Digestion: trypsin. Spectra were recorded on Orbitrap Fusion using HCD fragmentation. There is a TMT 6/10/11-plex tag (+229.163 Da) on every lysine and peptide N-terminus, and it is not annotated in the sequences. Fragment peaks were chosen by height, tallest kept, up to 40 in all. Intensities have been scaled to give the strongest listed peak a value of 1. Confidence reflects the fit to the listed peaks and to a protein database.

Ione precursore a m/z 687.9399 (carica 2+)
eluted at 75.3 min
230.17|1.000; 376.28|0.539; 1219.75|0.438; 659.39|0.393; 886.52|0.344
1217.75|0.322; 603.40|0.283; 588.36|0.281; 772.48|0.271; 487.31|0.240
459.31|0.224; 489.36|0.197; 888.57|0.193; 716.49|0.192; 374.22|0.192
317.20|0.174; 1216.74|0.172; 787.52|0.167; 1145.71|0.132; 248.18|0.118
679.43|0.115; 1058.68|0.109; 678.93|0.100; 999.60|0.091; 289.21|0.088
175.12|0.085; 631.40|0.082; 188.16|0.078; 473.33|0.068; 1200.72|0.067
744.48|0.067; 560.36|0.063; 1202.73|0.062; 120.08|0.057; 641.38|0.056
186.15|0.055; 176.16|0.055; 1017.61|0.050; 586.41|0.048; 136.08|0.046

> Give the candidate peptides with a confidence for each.
  SGLTALNLK, 0.99

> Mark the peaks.
376.28 = y1, 489.36 = y2, 603.40 = y3, 716.49 = y4, 787.52 = y5, 888.57 = y6, 1058.68 = y8, 317.20 = b1, 374.22 = b2, 487.31 = b3, 588.36 = b4, 659.39 = b5, 772.48 = b6, 886.52 = b7, 999.60 = b8, 641.38 = b5-H2O, 289.21 = a1, 459.31 = a3, 560.36 = a4, 631.40 = a5, 744.48 = a6, 678.93 = prec-H2O++, 679.43 = prec-NH3++, 230.17 = whole tag

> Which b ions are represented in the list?
b1, b2, b3, b4, b5, b6, b7 and b8.